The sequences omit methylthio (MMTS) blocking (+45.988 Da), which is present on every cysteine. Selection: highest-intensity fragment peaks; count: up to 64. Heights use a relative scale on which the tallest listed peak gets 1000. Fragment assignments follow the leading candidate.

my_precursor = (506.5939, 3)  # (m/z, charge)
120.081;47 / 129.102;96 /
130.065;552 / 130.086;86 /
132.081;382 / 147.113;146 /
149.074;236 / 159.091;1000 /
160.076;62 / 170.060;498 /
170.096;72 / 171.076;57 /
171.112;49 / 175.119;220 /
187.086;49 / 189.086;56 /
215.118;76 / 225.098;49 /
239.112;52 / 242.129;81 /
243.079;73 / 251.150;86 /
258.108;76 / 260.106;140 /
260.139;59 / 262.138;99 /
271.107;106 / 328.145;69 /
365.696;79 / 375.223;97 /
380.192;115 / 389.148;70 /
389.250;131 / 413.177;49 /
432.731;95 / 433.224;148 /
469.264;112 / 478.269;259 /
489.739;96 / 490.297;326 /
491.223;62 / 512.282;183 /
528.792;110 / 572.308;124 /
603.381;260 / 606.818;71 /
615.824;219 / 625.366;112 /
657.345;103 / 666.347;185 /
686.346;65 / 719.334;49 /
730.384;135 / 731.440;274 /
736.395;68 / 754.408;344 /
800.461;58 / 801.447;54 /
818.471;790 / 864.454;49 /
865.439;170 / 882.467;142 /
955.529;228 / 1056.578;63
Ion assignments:
y1	175.12
y3	389.25
y4	490.30
y5	603.38
y6	731.44
y7	818.47
y8	955.53
y8^2+	478.27
y9	1056.58
y9^2+	528.79
y10^2+	572.31
y11^2+	615.82
y12^2+	666.35
y7-H2O	800.46
y7-NH3	801.45
y8-H2O^2+	469.26
y11-H2O^2+	606.82
y12-H2O^2+	657.35
a2	260.14
internal-TS-H2O	171.08
internal-TS	189.09
internal-HS	225.10
internal-TH	239.11
internal-SSTH	413.18
immonium W	159.09
Rank 1: WTSSTHSQITTIR 99%
PTMs: none | Formula: C65H104N20O22 | Error: -2.3 ppm | Intensity explained: 49% | Measured neutral mass: 1516.760 Da | Residues whose order the peaks leave open: T11-I12

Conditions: The biological source of the sample is Marchantia polymorpha. The peptides result from digestion with trypsin. Note that the data were acquired on Orbitrap Exploris 480 with HCD fragmentation.